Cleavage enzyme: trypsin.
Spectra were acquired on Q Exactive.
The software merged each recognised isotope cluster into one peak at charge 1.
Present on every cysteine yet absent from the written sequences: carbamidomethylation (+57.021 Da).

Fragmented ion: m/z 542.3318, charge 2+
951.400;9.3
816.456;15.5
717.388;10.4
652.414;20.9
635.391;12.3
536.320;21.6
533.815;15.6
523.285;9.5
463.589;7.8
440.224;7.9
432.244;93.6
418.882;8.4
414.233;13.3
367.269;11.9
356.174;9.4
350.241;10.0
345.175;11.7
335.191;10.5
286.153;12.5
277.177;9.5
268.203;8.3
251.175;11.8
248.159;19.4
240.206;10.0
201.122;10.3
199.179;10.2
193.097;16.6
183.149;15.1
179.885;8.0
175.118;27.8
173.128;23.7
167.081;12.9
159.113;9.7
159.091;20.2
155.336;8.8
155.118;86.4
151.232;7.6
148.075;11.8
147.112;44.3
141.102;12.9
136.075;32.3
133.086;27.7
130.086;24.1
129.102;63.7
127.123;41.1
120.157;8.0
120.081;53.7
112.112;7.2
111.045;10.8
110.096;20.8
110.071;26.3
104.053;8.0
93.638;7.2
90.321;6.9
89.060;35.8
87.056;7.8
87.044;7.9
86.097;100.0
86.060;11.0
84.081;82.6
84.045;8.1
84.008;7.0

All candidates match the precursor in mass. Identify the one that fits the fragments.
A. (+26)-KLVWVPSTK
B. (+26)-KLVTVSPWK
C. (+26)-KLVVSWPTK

(+26)-KLVWVPSTK, listed as A. Count of matched b and y ions: 11 for A, 6 for B and 7 for C.

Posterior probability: 90%
Explained peaks:
imm(L/I) 86.097
y4 432.244
b1 155.118
imm(K-NH3) 84.081
y1-H2O 129.102
y1 147.112
a1 127.123
y1-NH3 130.086
b4-NH3 536.320
b5 652.414
imm(W) 159.091
y2 248.159
p-NH3++ 533.815
y7 816.456
y4-H2O 414.233
internal VW 286.153
b5-NH3 635.391
b3 367.269
b2-NH3 251.175
y3 335.191
y6 717.388
b3-NH3 350.241
a2 240.206
b4++ 277.177
b2 268.203